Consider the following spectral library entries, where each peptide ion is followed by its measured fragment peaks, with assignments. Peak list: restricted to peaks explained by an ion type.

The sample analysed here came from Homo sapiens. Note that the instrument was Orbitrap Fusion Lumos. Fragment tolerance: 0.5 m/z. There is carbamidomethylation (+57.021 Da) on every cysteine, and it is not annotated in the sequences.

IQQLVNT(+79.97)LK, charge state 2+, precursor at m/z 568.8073
129.1	36	y1-H2O
147.1	27	y1
225.2	51	b2-NH3
242.1	100	b2
260.3	27	y2
343.3	35	y3-H3PO4
353.3	22	b3-NH3
370.2	38	b3
457.4	45	y4-H3PO4
483.4	19	b4
519.9	54	precursor-H3PO4²⁺
555.2	40	y4
559.8	21	precursor-H2O²⁺
654.3	72	y5
669.5	42	y6-H3PO4
767.5	68	y6
779.6	22	b7-H3PO4
797.6	61	y7-H3PO4
877.5	46	b7
1006.6	18	y8-NH3
Match confidence: confident